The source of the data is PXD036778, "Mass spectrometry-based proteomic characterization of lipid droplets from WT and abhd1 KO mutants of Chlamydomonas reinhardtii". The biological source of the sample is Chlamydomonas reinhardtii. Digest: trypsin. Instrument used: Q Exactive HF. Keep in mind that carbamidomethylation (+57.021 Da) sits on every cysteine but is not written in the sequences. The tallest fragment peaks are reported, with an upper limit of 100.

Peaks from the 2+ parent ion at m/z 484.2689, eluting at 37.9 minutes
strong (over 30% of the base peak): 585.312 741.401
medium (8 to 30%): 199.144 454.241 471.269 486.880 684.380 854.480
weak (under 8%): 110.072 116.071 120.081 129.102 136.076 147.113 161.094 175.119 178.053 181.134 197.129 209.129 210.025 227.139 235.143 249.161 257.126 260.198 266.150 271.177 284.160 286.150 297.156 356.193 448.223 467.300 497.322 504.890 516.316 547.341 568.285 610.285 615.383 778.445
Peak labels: 741.401 = y7 | 585.312 = y5 | 471.269 = y4 | 684.380 = y6 | 854.480 = y8 | 454.241 = y4-NH3 | 199.144 = a2 | 175.119 = y1 | 568.285 = y5-NH3 | 284.160 = b3 | 227.139 = b2 | 209.129 = b2-H2O | 286.150 = y2-NH3 | 266.150 = b3-H2O | 297.156 = internal PAQ
Best hit: (+42.01)-ALGVNPAQR (fairly confident, 85%)
Modifications: acetylation on the N-terminus
Molecular formula: C41H70N14O13
Monoisotopic mass: 966.5247 Da
Mass error: -1.5 ppm
Measured neutral mass: 966.523 Da